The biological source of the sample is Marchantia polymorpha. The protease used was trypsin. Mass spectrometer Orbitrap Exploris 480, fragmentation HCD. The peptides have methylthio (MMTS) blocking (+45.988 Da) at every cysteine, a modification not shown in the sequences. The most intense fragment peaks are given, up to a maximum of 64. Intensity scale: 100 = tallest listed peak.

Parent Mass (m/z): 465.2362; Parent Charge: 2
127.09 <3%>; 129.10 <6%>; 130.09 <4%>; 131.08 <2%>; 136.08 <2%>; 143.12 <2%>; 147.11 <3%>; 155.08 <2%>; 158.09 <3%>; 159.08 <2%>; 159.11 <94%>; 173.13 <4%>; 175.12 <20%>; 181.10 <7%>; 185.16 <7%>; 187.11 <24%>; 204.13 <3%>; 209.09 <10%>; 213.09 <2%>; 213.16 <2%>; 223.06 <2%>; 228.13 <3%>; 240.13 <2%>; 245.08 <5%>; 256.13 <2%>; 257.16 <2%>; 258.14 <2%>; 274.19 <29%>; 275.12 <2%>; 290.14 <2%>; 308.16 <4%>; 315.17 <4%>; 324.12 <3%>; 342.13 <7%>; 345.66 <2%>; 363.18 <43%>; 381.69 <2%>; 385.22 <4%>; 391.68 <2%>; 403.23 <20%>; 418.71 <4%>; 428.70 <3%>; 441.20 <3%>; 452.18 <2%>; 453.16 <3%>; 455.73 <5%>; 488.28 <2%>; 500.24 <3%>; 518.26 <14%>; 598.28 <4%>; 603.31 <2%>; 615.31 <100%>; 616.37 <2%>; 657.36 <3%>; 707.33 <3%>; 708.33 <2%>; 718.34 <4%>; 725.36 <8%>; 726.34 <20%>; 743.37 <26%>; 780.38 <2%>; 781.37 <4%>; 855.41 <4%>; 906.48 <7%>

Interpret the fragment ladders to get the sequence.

The uncharged mass of the precursor at m/z 465.2362 (2+) is 928.458 Da.

y series (read from the C-terminus; start 19.018, water plus a proton):
y1 175.12: +156.10 = R
y2 274.19: +99.07 = V
y3 403.23: +129.04 = E
y4 518.26: +115.03 = D
y5 615.31: +97.05 = P
y6 743.37: +128.06 = Q
MH+ - last y ion: 186.10 = a gap consistent with W, or S + V

Reading from the N-terminal end, the b series starts at a proton (1.007):
b2 187.11: +186.10 = a gap consistent with S + V
b3 315.17: +128.06 = Q

From these steps alone: {186.10}QPDEVR.

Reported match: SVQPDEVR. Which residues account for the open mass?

186.10 Da is SV, whose residues add up to 186.100.
Whole peptide: calculated 928.461 Da, measured 928.458.

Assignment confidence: 0.99
Identified fragments: 175.12 y1, 274.19 y2, 403.23 y3, 518.26 y4, 615.31 y5, 308.16 y5++, 743.37 y6, 187.11 b2, 315.17 b3, 158.09 y1-NH3, 257.16 y2-NH3, 385.22 y3-H2O, 500.24 y4-H2O, 598.28 y5-NH3, 725.36 y6-H2O, 726.34 y6-NH3, 363.18 y6-H2O++, 159.11 a2, 213.09 internal PD, 228.13 internal VQ, 245.08 internal DE, 324.12 internal PDE-H2O, 342.13 internal PDE, 441.20 internal PDEV